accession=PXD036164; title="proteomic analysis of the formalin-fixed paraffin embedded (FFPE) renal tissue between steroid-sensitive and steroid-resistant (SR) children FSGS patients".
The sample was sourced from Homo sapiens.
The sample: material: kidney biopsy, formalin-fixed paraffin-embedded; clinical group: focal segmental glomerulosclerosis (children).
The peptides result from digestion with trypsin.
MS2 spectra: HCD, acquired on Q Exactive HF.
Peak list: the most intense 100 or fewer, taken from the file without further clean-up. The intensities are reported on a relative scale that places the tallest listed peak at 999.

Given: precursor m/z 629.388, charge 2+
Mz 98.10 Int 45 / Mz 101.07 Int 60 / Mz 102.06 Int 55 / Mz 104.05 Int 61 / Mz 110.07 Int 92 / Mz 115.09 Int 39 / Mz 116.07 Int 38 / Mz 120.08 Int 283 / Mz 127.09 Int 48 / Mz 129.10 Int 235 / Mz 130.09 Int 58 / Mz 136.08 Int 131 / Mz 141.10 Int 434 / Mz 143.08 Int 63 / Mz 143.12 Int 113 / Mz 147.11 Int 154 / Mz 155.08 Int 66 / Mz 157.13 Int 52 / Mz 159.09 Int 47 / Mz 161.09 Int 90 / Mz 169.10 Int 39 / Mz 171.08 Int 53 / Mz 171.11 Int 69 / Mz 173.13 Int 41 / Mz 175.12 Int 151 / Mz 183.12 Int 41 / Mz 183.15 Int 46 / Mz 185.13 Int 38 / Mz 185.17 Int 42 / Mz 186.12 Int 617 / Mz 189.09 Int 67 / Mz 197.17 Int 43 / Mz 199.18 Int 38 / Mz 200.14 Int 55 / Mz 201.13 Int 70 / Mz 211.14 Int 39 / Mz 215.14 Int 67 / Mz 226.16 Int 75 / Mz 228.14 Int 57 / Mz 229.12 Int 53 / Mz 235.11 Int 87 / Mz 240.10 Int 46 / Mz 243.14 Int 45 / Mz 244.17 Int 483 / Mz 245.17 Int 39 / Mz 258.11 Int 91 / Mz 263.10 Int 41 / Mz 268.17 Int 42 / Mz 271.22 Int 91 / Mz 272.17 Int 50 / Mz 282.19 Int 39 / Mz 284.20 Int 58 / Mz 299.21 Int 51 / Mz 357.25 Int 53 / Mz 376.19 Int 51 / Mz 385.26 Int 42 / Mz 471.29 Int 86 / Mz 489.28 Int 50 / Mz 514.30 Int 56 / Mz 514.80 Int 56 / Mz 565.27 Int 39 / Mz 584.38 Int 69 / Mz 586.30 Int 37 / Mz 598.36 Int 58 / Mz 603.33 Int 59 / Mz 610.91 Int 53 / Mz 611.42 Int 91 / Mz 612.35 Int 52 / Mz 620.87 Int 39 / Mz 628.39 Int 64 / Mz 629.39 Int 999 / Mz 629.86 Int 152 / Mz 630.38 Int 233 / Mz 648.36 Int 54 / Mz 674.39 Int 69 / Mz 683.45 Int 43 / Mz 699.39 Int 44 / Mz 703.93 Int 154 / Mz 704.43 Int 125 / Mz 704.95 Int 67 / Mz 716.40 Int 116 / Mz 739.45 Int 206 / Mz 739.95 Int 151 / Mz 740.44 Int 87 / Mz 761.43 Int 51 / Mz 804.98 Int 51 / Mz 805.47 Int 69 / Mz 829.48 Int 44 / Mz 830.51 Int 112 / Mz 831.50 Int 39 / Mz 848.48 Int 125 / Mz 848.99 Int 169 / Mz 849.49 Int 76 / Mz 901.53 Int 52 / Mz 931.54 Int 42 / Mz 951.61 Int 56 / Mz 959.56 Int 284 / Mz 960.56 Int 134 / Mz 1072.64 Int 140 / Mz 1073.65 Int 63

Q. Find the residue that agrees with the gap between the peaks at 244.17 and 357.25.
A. That is a gap of 113.08, so it matches leucine or isoleucine (L/I) (residue mass 113.08).

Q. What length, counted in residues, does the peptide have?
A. Length: 10 residues.

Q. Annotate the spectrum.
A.
- y1, 147.11
- y2, 244.17
- y3, 357.25
- y4, 471.29
- y5, 584.38
- y6, 683.45
- y7, 830.51
- y8, 959.56
- y9, 1072.64
- b1, 186.12
- b2, 299.21
- b5, 674.39
- b7, 901.53
- y1-H2O, 129.10
- y1-NH3, 130.09
- y2-H2O, 226.16
- b2-NH3, 282.19
- a2, 271.22
- p-NH3++, 620.87
- p++, 629.39
- internal EFV, 376.19
- imm E, 102.06
- imm F, 120.08
- y2 iso1, 245.17
- y8 iso1, 960.56
- y9 iso1, 1073.65

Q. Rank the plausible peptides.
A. [+57.0215]-KIEFVLNLPK (0.85); alternatively K[+57.0215]IEFVLNLPK (0.05)
The fragments leave the site open.

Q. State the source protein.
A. Acyl-coenzyme A synthetase ACSM2A, mitochondrial (ACSM2A, Q08AH3), residues 543 to 552 (not unique: other genes encoding it, 1).

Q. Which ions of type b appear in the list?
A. b1, b2, b5 and b7.

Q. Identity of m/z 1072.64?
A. It is y9 at m/z 1072.64: the last 9 residues (IEFVLNLPK), charge 1+.